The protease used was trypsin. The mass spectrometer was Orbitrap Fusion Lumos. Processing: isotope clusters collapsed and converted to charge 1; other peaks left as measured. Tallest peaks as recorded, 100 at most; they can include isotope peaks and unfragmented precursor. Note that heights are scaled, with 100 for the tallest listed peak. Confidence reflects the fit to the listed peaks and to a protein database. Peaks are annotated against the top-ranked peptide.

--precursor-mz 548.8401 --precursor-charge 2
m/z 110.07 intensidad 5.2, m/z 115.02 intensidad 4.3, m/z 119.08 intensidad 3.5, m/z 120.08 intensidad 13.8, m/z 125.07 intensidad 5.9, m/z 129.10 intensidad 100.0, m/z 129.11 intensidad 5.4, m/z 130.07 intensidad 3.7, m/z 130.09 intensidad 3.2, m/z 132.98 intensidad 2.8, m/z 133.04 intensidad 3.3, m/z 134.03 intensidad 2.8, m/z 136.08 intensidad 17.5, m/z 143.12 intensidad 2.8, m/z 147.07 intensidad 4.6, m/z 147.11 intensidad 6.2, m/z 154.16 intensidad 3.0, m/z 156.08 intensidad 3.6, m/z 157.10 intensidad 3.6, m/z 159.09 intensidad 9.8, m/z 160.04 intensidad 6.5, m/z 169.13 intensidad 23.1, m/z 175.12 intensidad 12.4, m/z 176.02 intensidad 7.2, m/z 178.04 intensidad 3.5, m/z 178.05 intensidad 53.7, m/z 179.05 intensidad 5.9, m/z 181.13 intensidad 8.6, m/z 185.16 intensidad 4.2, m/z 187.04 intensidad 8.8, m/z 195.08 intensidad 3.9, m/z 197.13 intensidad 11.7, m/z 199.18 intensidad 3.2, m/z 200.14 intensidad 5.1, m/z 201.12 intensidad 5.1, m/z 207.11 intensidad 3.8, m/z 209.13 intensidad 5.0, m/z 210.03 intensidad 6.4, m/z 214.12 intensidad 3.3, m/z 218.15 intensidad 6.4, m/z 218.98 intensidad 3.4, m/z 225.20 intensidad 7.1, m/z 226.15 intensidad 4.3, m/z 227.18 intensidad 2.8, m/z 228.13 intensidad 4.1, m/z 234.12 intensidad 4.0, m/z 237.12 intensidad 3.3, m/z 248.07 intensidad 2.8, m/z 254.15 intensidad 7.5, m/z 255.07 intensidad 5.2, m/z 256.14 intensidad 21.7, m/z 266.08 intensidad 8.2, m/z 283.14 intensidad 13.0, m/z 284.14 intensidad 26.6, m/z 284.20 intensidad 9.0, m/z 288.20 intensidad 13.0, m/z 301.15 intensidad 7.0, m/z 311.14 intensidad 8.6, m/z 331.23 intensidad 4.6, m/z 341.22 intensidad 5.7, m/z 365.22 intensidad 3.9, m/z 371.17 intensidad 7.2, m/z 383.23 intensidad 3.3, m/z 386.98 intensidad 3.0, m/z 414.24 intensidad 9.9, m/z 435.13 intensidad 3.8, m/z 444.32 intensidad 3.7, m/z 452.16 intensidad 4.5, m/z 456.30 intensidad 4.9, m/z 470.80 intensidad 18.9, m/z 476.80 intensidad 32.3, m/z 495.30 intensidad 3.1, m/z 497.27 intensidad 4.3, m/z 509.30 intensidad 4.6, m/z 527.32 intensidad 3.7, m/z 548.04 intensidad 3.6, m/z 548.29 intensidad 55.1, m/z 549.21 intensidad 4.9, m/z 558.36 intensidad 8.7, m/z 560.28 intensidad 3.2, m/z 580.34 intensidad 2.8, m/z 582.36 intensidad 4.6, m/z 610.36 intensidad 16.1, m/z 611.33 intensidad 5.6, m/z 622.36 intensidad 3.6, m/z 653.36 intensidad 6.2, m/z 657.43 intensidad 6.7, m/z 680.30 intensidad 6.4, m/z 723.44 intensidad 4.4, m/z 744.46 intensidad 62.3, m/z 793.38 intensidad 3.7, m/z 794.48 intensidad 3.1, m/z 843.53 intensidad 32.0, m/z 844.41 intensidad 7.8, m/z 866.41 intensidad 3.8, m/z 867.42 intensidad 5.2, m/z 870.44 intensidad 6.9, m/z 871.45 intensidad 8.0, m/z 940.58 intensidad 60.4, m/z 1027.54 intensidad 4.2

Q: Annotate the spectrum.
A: 147.11 is y1 +K; 218.15 is y2 +A; 331.23 is y3 +L; 444.32 is y4 +L; 558.36 is y5 +N; 657.43 is y6 +V; 744.46 is y7 +S; 843.53 is y8 +V; 940.58 is y9 +P; 470.80 is y9²⁺; 157.10 is b1 +(cam)-V; 254.15 is b2 +P; 653.36 is b6; 130.09 is y1-NH3; 200.14 is y2-H2O; 201.12 is y2-NH3; 129.10 is a1; 226.15 is a2; 301.15 is SVN internal; 341.22 is NLL internal; 414.24 is SVNL internal; 497.27 is PVSVN internal; 610.36 is PVSVNL internal

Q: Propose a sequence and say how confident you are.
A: (cam)-VPVSVNLLAK (confidence 90%)

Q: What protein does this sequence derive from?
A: Ribosomal L1 domain-containing protein 1 (Rsl1d1, Q8BVY0), residues 178 to 187.

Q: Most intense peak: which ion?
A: For m/z 129.10, the assignment is a1: the first residue (V), charge 1+, minus CO.

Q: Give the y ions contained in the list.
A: y1, y2, y3, y4, y5, y6, y7, y8 and y9.

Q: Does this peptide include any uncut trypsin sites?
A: No.